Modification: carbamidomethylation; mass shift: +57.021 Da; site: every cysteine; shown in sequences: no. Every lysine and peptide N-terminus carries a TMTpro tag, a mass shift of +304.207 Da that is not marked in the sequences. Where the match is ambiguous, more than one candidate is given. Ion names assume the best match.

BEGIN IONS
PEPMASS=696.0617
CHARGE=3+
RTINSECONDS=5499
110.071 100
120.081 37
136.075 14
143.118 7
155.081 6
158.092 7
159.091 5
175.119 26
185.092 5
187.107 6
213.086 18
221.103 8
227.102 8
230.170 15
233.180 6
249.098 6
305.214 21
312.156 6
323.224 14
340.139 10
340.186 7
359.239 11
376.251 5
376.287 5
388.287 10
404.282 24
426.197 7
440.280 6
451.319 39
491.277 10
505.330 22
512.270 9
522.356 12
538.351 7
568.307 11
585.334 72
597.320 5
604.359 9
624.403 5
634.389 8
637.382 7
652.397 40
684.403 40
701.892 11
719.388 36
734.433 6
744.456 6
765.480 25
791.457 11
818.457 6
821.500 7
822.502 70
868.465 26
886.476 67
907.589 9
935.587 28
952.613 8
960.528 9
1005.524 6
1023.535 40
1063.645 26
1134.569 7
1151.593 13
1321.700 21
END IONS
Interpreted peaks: 175.12 -> y1+; 359.24 -> y3+; 585.33 -> y5+; 684.40 -> y6+; 886.48 -> y7+; 1023.54 -> y8+; 512.27 -> y8++; 1151.59 -> y9+; 1321.70 -> y11+; 404.28 -> b1+; 505.33 -> b2+; 652.40 -> b3+; 765.48 -> b4+; 822.50 -> b5+; 935.59 -> b6+; 1063.65 -> b7+; 701.89 -> b9++; 158.09 -> y1-NH3+; 568.31 -> y5-NH3+; 868.47 -> y7-H2O+; 1005.52 -> y8-H2O+; 1134.57 -> y9-NH3+; 634.39 -> b3-H2O+; 376.29 -> a1+; 624.40 -> a3+; 907.59 -> a6+; 227.10 -> internal-PE; 340.14 -> internal-HW[Oxidation]; 340.19 -> internal-PEL; 110.07 -> imm(H); 120.08 -> imm(F); 159.09 -> imm(W); 305.21 -> intact tag
What it could be:
#1 VTFLGLQHW[Oxidation]VPELAR (90%)
PTMs: oxidation on W9 | Molecular formula: C92[13C]7H153N23[15N]2O24 | Error: -3.0 ppm | Share of listed intensity explained: 72% | Organism: Homo sapiens | Measured neutral mass: 2085.163 Da | Order not shown by the fragments: P11-E12, L13-A14

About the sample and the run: The analysed material came from Homo sapiens. The digestion used trypsin. The mass spectrometer used was Orbitrap Exploris 480, with HCD as the fragmentation method.